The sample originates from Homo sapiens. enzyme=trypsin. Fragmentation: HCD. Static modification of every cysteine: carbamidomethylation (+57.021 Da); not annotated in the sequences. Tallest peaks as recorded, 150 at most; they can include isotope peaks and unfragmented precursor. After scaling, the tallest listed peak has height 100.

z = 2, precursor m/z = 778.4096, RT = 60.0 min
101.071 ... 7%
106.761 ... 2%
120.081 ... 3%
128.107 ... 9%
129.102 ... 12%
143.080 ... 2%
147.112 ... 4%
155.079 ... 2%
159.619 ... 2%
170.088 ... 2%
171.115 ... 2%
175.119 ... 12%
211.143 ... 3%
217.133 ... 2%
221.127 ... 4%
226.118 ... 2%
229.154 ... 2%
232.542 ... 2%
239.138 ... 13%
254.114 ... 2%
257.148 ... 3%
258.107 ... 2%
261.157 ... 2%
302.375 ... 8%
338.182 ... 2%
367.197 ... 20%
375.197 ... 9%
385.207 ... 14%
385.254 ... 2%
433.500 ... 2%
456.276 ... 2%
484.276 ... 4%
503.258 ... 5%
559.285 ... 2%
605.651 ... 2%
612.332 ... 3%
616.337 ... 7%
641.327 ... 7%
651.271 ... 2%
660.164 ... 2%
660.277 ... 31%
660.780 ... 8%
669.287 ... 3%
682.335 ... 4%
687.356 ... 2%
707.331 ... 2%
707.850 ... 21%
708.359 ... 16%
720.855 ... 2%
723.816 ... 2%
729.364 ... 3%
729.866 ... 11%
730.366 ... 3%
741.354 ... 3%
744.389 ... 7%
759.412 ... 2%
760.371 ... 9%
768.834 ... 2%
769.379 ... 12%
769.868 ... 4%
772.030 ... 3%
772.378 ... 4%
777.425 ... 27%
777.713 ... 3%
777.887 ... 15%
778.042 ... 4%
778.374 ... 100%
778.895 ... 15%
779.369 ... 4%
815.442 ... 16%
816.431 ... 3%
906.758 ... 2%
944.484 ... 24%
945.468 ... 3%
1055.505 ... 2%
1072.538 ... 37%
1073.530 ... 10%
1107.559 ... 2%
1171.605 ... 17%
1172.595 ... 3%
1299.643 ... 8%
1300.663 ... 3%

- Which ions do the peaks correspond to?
    1072.538 y9
  944.484 y8
  367.197 b3-H2O
  1171.605 y10
  815.442 y7
  385.207 b3
  239.138 b2-H2O
  175.119 y1
  128.107 a1
  375.197 y3
  1299.643 y11
  744.389 y6
  101.071 Imm-Q
  616.337 y5
  641.327 y11-H2O++
  503.258 y4
  484.276 b4
  257.148 b2
  612.332 b5
  1055.505 y9-NH3
  258.107 int(QE)
  229.154 a2

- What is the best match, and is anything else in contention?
  (+42.01)-LTQVQEAQLQAER (99%)